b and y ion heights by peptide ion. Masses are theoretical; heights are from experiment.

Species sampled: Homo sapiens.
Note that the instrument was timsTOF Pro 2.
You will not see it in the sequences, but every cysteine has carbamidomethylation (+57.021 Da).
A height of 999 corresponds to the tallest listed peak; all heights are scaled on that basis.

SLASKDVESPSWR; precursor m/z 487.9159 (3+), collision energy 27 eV
273.15, int 347 (y4(2+))
448.23, int 268 (y3)
545.28, int 226 (y4)
595.79, int 289 (y10(2+))
602.31, int 234 (b6)
631.31, int 506 (y11(2+))
632.32, int 999 (y5)
701.38, int 297 (b7)
761.36, int 376 (y6)
860.43, int 205 (y7)
917.46, int 268 (b9)
975.45, int 222 (y8)

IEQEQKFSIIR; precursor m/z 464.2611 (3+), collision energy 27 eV
288.20, int 596 (y2)
488.32, int 999 (y4)
635.39, int 736 (y5)
639.35, int 964 (y10(2+))
763.48, int 666 (y6)
891.54, int 421 (y7)
1020.58, int 210 (y8)

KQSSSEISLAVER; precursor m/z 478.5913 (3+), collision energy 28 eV
304.16, int 180 (y2)
403.23, int 590 (y3)
424.21, int 150 (b8(2+))
431.22, int 120 (b4)
474.27, int 435 (y4)
502.27, int 249 (y9(2+))
518.26, int 242 (b5)
587.35, int 380 (y5)
647.30, int 352 (b6)
674.38, int 999 (y6)
760.38, int 156 (b7)
787.47, int 135 (y7)
847.42, int 150 (b8)

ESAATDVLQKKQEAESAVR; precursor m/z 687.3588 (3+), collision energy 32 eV
217.08, int 504 (b2)
274.19, int 633 (y2)
288.12, int 732 (b3)
359.16, int 583 (b4)
432.26, int 613 (y4)
460.20, int 870 (b5)
561.30, int 732 (y5)
573.32, int 851 (y10(2+))
575.23, int 682 (b6)
632.34, int 920 (y6)
637.35, int 761 (y11(2+))
693.89, int 594 (y12(2+))
743.42, int 999 (y13(2+))
761.38, int 574 (y7)
787.38, int 475 (b8)
800.94, int 504 (y14(2+))
851.46, int 870 (y15(2+))
886.98, int 692 (y16(2+))
889.44, int 544 (y8)
922.50, int 603 (y17(2+))
966.01, int 910 (y18(2+))
1017.53, int 336 (y9)
1171.63, int 89 (b11)

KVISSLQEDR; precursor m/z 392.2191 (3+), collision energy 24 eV
228.17, int 209 (b2)
274.13, int 156 (y4(2+))
290.15, int 356 (y2)
341.25, int 203 (b3)
419.19, int 999 (y3)
428.29, int 250 (b4)
515.32, int 629 (b5)
547.25, int 935 (y4)
628.40, int 376 (b6)
660.33, int 128 (y5)
747.36, int 245 (y6)
756.46, int 200 (b7)
834.40, int 122 (y7)

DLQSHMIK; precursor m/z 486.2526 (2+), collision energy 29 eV
260.20, int 141 (y2)
357.18, int 654 (b3)
391.24, int 253 (y3)
444.21, int 394 (b4)
528.30, int 464 (y4)
581.27, int 999 (b5)
615.33, int 176 (y5)
712.31, int 661 (b6)
743.39, int 668 (y6)
825.39, int 380 (b7)

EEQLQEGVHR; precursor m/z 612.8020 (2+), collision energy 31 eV
259.09, int 293 (b2)
312.18, int 349 (y2)
387.15, int 142 (b3)
411.25, int 220 (y3)
468.27, int 166 (y4)
500.24, int 105 (b4)
597.31, int 204 (y5)
628.29, int 166 (b5)
725.37, int 999 (y6)
757.34, int 107 (b6)
838.45, int 440 (y7)
966.51, int 199 (y8)
1050.49, int 177 (b9)
1095.55, int 137 (y9)